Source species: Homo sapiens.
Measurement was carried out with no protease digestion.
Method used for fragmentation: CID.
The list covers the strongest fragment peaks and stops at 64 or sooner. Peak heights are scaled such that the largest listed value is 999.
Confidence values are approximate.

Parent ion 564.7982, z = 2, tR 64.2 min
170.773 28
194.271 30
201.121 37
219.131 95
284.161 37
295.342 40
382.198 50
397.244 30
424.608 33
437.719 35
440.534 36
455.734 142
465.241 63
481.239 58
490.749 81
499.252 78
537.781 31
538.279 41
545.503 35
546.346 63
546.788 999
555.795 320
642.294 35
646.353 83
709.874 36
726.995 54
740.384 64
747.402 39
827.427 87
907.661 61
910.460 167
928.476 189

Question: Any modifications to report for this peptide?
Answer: No, none to report.

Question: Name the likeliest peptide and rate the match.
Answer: VTTSTRTYSL
Est. probability: 0.99
Alternatives: none close

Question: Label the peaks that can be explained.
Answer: y2 219.131; y3 382.198; y7 827.427; y8 928.476; b2 201.121; b6 646.353; b7 747.402; b8 910.460; b8++ 455.734; b9++ 499.252; y4-H2O 465.241; b3-H2O 284.161; precursor-H2O++ 555.795

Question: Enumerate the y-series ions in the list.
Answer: y2, y3, y7 and y8.

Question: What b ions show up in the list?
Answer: b2, b6, b7, b8 and b9.

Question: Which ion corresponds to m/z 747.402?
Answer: m/z 747.402 is labelled b7, which refers to the first 7 residues (VTTSTRT), charge 1+.

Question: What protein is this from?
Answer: Vimentin (VIM, P08670), residues 31 to 40.